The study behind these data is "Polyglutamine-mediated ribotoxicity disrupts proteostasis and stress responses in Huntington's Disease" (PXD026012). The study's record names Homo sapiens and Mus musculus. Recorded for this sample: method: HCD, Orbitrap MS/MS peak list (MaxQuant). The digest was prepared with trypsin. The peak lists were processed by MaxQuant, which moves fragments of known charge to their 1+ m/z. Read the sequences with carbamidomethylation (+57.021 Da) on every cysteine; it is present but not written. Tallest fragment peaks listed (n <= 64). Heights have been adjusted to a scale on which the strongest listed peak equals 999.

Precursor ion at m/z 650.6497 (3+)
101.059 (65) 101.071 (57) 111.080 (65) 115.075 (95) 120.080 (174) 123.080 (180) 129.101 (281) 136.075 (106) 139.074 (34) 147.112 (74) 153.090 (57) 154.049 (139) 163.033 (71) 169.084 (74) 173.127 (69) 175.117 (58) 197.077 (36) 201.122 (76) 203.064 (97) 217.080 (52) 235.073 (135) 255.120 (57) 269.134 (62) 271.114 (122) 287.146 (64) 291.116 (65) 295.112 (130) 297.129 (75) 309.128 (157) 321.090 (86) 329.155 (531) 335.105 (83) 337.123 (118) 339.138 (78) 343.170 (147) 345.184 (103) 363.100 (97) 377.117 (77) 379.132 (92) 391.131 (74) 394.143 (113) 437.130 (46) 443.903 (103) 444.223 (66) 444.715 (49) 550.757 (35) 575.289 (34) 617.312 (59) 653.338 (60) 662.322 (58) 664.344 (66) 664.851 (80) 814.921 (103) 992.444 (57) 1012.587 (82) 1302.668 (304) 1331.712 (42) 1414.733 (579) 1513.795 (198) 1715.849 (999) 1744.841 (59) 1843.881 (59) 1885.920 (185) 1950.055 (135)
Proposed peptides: {"SM(+15.99)SDVSAEDVQNLRQVR": "fairly confident, 90%"}
Chemical formula: C77H132N26O31S
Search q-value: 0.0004
Protein's organism: Mus musculus
Precursor neutral mass: 1948.927 Da
Stretches of unproven order: S1-M2, A7-D9, V10-V16
Fragment annotation: 101.071: imm(Q), 175.117: y1, 235.073: b2, 437.130: b4, 664.344: y11^2, 664.851: y11^2 iso1, 814.921: y14^2, 1012.587: y8, 1414.733: y12, 1513.795: y13, 1715.849: y15